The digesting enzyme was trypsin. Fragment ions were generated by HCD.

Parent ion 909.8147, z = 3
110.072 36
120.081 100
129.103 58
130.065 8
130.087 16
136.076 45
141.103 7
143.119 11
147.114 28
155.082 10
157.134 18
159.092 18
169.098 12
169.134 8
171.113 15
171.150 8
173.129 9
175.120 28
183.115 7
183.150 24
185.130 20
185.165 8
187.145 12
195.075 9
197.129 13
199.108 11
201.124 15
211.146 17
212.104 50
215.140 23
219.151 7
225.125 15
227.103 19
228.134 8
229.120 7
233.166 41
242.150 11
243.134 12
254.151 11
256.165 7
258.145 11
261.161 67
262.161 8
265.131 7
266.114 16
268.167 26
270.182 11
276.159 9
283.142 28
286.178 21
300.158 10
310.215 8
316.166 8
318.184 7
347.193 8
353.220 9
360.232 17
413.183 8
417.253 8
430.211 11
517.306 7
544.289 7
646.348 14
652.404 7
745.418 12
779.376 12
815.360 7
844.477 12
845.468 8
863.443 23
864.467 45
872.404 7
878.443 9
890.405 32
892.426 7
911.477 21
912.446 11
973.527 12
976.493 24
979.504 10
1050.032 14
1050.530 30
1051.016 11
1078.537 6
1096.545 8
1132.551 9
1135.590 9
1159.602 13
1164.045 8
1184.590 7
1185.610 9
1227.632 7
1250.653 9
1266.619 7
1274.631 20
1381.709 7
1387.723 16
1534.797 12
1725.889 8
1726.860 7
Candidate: IFVVGIFPEPSGEKFENYLTLAEK - 90%
Elemental formula: C130H195N27O37
Mass error: +0.6 ppm
Matched intensity: 37%
Bond coverage: 9 of 23
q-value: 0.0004
Measured neutral mass: 2726.422 Da
Peaks accounted for:
| m/z | ion |
|---|---|
| 120.081 | imm. F |
| 129.103 | y1-H2O |
| 130.087 | y1-NH3 |
| 136.076 | imm. Y |
| 147.114 | y1 |
| 233.166 | a2 |
| 256.165 | int(VVG) |
| 258.145 | y2-H2O |
| 261.161 | b2 |
| 268.167 | int(TLA-H2O) |
| 270.182 | int(VGI) |
| 276.159 | y2 |
| 286.178 | int(TLA) |
| 318.184 | int(GIF) |
| 347.193 | y3 |
| 360.232 | b3 |
| 417.253 | int(VGIF) |
| 863.443 | y15(2+) |
| 976.493 | y17(2+) |
| 1050.032 | y18(2+) |
| 1050.530 | y18(2+)+i |
| 1184.590 | y21(2+) |
| 1227.632 | y10 |
| 1725.889 | y15 |